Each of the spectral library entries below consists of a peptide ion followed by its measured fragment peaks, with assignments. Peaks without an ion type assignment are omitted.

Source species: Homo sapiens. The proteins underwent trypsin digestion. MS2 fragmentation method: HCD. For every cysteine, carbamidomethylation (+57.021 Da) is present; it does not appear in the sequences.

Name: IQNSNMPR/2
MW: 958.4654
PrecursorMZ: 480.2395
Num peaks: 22
70.066 12 immonium P
84.045 8 immonium Q-NH3
86.097 100 immonium L/I
87.056 3 immonium N
101.071 9 immonium Q
104.053 1 immonium M
112.087 3 immonium R-NH3
157.109 2 y1-H2O
175.118 6 y1
202.083 1 internal-NS
225.123 9 b2-NH3
242.149 17 b2
255.145 7 y2-NH3
272.171 17 y2
403.214 4 y3
414.691 7 y7-H2O(2+)
517.252 3 y4
604.279 6 y5
701.303 4 y6-NH3
718.329 43 y6
829.367 8 y7-NH3
846.387 6 y7
Estimated probability: 0.99

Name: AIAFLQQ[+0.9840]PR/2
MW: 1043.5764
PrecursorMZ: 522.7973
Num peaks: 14
120.081 89 immonium F
157.134 74 a2
175.119 35 y1
185.129 39 b2
191.118 62 internal-AF-CO
219.112 23 internal-AF
255.145 15 y2-NH3
256.166 19 b3
272.172 38 y2
401.214 5 y3
529.271 27 y4
642.356 44 y5
789.425 44 y6
860.461 100 y7
Estimated probability: 0.95